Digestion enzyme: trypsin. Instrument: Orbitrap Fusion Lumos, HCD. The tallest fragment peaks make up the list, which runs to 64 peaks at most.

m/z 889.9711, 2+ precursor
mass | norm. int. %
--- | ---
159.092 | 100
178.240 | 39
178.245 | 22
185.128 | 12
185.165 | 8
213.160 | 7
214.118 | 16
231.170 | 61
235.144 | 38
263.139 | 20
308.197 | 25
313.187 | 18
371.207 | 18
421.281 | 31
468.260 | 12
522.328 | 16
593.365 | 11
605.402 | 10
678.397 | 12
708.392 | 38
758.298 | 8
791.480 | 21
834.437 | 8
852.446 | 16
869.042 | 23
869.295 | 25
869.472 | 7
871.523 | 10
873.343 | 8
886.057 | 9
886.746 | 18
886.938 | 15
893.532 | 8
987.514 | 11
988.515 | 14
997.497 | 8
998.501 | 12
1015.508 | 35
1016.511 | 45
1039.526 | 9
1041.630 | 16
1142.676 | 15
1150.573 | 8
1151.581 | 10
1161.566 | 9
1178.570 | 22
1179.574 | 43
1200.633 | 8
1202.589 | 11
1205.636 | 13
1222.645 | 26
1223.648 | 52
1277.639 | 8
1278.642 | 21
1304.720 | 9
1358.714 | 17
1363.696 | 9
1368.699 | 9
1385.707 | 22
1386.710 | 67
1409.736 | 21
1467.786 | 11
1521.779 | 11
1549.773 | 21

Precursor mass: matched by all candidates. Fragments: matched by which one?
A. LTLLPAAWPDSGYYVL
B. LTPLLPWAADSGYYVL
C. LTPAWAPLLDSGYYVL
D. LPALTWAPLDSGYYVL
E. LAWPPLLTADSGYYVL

LAWPPLLTADSGYYVL, choice E. The counts of b and y ions that match are 3 for A, 3 for B, 3 for C, 3 for D and 8 for E.

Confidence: 99%
Peak annotations:
159.092  Imm-W
185.128  b2
213.160  y2-H2O
231.170  y2
308.197  int(PPL)
371.207  b3
421.281  int(PPLL)
468.260  b4
522.328  int(PPLLT)
593.365  int(PPLLTA)
678.397  b6
791.480  b7
1222.645  b12
1385.707  b13